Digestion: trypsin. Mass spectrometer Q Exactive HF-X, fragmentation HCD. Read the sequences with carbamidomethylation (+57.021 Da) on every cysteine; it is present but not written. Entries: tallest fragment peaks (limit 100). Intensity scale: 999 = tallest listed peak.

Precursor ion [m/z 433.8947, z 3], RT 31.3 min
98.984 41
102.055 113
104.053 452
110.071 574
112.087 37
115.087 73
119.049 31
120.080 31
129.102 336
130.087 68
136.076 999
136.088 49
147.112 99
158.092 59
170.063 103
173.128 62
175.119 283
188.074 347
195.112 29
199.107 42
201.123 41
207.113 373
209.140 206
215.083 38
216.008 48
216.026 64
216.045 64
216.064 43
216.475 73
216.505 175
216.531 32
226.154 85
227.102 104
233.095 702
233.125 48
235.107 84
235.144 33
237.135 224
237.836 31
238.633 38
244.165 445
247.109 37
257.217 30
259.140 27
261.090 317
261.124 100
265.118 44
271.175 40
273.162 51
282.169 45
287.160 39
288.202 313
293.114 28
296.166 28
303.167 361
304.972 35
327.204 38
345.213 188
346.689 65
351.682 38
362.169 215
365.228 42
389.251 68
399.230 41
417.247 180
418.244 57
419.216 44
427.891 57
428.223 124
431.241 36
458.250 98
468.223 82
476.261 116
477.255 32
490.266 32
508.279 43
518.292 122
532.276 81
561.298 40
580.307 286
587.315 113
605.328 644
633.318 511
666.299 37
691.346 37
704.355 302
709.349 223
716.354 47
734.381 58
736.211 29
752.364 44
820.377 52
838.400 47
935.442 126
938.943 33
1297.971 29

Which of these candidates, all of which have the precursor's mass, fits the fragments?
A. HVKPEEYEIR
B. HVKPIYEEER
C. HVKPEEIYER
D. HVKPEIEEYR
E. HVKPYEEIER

Selected: A, HVKPEEYEIR. Looking at matched b and y ions, we get 12 for A, 7 for B, 10 for C, 9 for D and 8 for E.

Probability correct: 0.99
Peak assignments: Imm-E 102.055 | Imm-H 110.071 | Imm-R-NH3 112.087 | Imm-Y 136.076 | y_1-NH3 158.092 | y_1 175.119 | a_2 209.140 | b_2 237.135 | y_2-NH3 271.175 | b_5-H2O^2 287.160 | y_2 288.202 | b_5^2 296.166 | b_6-H2O^2 351.682 | b_3 365.228 | y_3-H2O 399.230 | y_3 417.247 | prec-H2O^3 427.891 | prec-NH3^3 428.223 | y_7^2 468.223 | y_8^2 532.276 | y_4 580.307 | y_5-H2O 691.346 | y_5 709.349 | y_6-H2O 820.377 | y_6 838.400 | y_7 935.442